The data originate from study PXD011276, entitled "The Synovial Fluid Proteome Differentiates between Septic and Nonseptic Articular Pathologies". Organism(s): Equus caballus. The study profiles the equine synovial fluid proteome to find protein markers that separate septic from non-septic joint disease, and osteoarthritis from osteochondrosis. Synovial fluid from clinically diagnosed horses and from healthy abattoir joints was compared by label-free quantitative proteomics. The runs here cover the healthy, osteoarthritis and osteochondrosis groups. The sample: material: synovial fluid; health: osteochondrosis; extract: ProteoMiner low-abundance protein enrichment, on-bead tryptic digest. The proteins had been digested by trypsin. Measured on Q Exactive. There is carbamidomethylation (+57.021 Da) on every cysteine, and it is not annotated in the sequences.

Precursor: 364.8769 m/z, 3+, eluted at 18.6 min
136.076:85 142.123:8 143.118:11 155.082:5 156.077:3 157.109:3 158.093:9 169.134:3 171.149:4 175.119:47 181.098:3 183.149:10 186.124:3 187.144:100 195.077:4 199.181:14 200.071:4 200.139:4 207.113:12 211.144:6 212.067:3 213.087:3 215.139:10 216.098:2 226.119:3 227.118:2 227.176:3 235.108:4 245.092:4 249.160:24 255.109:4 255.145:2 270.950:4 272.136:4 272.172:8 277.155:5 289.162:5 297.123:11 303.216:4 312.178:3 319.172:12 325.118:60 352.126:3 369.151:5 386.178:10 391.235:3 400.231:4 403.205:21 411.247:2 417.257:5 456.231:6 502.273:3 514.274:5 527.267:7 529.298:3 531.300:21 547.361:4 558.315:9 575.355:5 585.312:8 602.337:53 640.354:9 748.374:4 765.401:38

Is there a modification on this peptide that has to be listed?
No.

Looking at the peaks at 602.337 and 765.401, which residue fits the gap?
The difference is 163.064, which corresponds to tyrosine (Y), residue mass 163.063.

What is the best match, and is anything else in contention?
TLIYANNKR, probability 0.99

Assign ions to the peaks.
{"187.144": "a(2)", "136.076": "imm(Y)", "602.337": "y(5)", "175.119": "y(1)", "765.401": "y(6)", "249.160": "internal IY-28", "531.300": "y(4)", "199.181": "internal LI-28", "207.113": "internal YA-28", "215.139": "b(2)", "158.093": "y(1)-17", "585.312": "y(5)-17", "277.155": "internal IY", "417.257": "y(3)", "514.274": "y(4)-17", "235.108": "internal YA", "748.374": "y(6)-17", "400.231": "y(3)-17", "303.216": "y(2)", "227.176": "internal LI", "157.109": "y(1)-18"}
Probable second peptide in the scan: M[Oxidation]PPIIAHGSR, charge 3, m/z 365.53; its peaks: y(3) 319.172, y(4) 456.231, y(5) 527.267, y(6) 640.354